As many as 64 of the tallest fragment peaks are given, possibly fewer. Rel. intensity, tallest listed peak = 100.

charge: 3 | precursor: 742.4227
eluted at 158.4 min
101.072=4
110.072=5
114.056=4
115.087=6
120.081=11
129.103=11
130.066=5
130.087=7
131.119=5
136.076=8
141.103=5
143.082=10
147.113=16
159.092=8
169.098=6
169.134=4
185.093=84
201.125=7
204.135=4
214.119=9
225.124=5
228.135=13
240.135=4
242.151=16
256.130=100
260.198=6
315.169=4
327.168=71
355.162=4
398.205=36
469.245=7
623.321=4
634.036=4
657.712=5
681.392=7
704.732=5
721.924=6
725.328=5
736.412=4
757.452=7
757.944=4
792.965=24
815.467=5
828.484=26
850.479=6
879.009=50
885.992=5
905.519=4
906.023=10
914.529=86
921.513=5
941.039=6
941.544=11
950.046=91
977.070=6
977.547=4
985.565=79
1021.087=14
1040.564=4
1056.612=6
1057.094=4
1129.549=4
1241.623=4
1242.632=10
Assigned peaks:
- 147.113: y1 +K
- 260.198: y2 +L
- 721.924: y13²⁺
- 757.452: y14²⁺ +A
- 792.965: y15²⁺ +A
- 828.484: y16²⁺ +A
- 879.009: y17²⁺ +T
- 914.529: y18²⁺ +A
- 950.046: y19²⁺ +A
- 985.565: y20²⁺ +A
- 1021.087: y21²⁺ +A
- 1056.612: y22²⁺ +A
- 704.732: y22³⁺
- 114.056: b1 +(ac)-A
- 185.093: b2 +A
- 256.130: b3 +A
- 327.168: b4 +A
- 398.205: b5 +A
- 469.245: b6 +A
- 129.103: y1-H2O
- 130.087: y1-NH3
- 905.519: y18-H2O²⁺
- 906.023: y18-NH3²⁺
- 941.039: y19-H2O²⁺
- 623.321: b8-H2O
- 228.135: a3
- 736.412: precursor-H2O³⁺
- 115.087: int. AA-CO
- 143.082: int. AA
- 201.125: int. SI
- 214.119: int. AAA
- 315.169: int. AAAT
- 101.072: Imm-Q
- 941.544: y19-H2O²⁺+i
What it could be:
1. (ac)-AAAAAATAAAAASIRERQTVALK - 0.99
Theoretical neutral mass: 2224.2288 Da; Precursor error: +7.9 ppm; Share of listed intensity explained: 83%; Taxon: Homo sapiens; Observed mass: 2224.246 Da; Stretches of unproven order: A11-A21

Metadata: The biological material was derived from Homo sapiens. Sample details: method: Q Exactive, LC-MS/MS. The protein sample was treated with trypsin for digestion. Fragmentation: HCD.